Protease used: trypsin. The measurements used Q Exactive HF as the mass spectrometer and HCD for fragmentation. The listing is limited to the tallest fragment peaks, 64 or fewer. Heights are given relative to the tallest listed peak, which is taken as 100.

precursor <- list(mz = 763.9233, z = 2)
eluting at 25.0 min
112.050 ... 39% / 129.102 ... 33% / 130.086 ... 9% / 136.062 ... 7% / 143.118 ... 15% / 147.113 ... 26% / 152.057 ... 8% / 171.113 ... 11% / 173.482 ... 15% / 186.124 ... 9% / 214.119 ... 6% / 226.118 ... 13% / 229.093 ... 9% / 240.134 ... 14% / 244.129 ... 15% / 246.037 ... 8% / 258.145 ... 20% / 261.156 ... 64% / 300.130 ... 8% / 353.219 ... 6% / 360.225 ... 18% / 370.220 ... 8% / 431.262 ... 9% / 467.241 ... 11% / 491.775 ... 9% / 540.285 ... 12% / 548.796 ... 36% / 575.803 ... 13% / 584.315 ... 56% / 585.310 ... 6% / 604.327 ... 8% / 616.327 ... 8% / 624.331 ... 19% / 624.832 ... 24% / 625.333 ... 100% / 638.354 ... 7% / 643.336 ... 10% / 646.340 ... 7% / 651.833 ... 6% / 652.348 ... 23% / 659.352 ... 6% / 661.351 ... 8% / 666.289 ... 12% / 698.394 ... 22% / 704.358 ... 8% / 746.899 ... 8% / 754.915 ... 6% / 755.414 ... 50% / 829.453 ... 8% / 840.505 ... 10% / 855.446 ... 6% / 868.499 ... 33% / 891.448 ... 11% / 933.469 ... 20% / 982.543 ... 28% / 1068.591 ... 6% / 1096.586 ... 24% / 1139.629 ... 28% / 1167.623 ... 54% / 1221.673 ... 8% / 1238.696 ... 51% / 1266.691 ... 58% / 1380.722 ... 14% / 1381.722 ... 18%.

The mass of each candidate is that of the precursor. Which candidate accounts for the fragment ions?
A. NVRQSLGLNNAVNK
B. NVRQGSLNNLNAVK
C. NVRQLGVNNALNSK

A

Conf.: 99%
Peak labels: y1+ at 147.113, y2+ at 261.156, y3+ at 360.225, y4+ at 431.262, y6+ at 659.352, y8+ at 829.453, b2+ at 214.119, b3+ at 370.220, b5+ at 585.310, b6+ at 698.394, b7+ at 755.414, b8+ at 868.499, b9+ at 982.543, b9++ at 491.775, b10+ at 1096.586, b10++ at 548.796, b11+ at 1167.623, b11++ at 584.315, b12+ at 1266.691, b13+ at 1380.722, y1-H2O+ at 129.102, y1-NH3+ at 130.086, y2-NH3+ at 244.129, b10-NH3++ at 540.285, b11-NH3++ at 575.803, b12-NH3++ at 625.333, a2+ at 186.124, a8+ at 840.505, a10+ at 1068.591, a11+ at 1139.629, a12+ at 1238.696, precursor-H2O++ at 754.915, int. LG-CO at 143.118, int. LG at 171.113, int. NN at 229.093, int. SLG-H2O at 240.134, int. SLG at 258.145, int. NNA at 300.130, b13+ isotope at 1381.722